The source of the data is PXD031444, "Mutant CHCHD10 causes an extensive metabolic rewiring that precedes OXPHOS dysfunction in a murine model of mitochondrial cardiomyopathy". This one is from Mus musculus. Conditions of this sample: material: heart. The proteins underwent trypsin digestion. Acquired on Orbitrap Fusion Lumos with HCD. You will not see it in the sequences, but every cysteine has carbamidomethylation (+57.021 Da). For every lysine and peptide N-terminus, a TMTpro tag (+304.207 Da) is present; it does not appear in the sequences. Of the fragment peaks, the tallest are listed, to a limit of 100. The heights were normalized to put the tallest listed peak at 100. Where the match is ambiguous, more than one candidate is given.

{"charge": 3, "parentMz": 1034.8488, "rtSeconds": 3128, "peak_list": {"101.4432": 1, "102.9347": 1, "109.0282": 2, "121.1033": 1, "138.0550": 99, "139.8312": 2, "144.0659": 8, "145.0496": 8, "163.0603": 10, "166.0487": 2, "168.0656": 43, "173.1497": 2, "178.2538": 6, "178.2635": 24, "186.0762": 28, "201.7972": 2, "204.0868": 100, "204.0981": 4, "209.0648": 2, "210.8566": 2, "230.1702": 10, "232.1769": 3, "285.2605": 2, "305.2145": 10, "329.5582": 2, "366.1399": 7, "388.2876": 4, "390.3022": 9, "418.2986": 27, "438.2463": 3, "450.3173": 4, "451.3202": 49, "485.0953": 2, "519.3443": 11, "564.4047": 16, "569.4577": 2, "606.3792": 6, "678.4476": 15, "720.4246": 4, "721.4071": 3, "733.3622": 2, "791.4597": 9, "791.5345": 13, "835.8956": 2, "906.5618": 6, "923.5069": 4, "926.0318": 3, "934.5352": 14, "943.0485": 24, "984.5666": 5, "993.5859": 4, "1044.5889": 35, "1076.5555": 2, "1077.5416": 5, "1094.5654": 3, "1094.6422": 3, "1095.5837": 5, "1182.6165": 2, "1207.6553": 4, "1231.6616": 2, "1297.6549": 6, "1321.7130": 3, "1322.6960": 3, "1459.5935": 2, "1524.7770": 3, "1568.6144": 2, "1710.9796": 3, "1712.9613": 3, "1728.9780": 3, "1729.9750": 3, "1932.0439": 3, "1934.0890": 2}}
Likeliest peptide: ITSN[Glycan:HexNAc2Hex5]ATSDLNIK as its M+1 isotope 90%
Chemical formula: C115[13C]14H219N19[15N]4O62
Calculated mass: 3100.5042 Da
Observed mass: 3101.525 Da (M+1 peak)
Explained peaks: HexNAc fragment oxonium (138.06); HexNAc fragment oxonium (144.07); HexNAc-2H2O oxonium (168.07); HexNAc-H2O oxonium (186.08); HexNAc oxonium (204.09); tag ion (305.21); HexHexNAc oxonium (366.14); a1 (390.30); b1 (418.30); y1 (451.32); b2 (519.34); y2 (564.40); b3 (606.38); y3 (678.45); b4 (720.42); b5 (791.46); y4 (791.53); y5 (906.56); Y0^2 (943.05); y6 (993.59); Y1^2 (1044.59); b8-H2O (1076.56); b8-NH3 (1077.54); b8 (1094.57); y7 (1094.64); b9 (1207.66); b10 (1321.71)